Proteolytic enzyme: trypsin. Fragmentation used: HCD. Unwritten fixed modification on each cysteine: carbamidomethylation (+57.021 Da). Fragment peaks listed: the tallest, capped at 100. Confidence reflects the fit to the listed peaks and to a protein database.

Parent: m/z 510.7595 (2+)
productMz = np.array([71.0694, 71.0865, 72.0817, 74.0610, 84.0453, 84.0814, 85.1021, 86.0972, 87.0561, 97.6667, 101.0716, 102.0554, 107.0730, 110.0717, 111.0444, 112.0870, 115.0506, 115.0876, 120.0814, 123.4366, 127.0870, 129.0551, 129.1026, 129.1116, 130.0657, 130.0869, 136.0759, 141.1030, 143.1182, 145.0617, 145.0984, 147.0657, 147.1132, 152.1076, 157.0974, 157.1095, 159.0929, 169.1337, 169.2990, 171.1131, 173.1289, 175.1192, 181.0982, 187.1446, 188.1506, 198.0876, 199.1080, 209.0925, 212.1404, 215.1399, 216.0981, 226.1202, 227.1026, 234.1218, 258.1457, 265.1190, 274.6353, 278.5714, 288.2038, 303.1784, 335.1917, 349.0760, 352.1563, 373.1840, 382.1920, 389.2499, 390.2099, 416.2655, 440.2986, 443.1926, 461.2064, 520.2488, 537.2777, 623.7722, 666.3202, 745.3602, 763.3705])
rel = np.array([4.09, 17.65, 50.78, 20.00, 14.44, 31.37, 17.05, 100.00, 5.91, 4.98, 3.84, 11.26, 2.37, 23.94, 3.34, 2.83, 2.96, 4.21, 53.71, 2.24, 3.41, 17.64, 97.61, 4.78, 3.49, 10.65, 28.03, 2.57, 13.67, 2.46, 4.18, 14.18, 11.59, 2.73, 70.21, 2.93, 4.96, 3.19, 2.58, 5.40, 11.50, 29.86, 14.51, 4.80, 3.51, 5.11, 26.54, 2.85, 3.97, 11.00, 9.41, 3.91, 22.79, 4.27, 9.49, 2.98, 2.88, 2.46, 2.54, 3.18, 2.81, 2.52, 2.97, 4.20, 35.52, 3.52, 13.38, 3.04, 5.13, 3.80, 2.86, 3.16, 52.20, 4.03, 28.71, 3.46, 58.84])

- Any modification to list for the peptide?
  The answer is yes: carbamylation on the N-terminus.

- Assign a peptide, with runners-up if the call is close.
  (+43.01)-LTPEFSQR (0.99)

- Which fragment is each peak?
  74.0610 = immonium T, 84.0453 = immonium E-H2O, 86.0972 = immonium L/I, 101.0716 = immonium Q, 102.0554 = immonium E, 112.0870 = immonium R-NH3, 120.0814 = immonium F, 129.1026 = a1+, 157.0974 = b1+, 157.1095 = y1-H2O+, 171.1131 = int. TP-CO, 175.1192 = y1+, 181.0982 = int. TP-H2O, 198.0876 = int. SQ-H2O, 199.1080 = int. TP, 209.0925 = int. PE-H2O, 216.0981 = int. SQ, 227.1026 = int. PE, 258.1457 = b2+, 303.1784 = y2+, 373.1840 = y3-NH3+, 382.1920 = y6++, 390.2099 = y3+, 461.2064 = int. PEFS, 520.2488 = y4-NH3+, 537.2777 = y4+, 666.3202 = y5+, 745.3602 = y6-H2O+, 763.3705 = y6+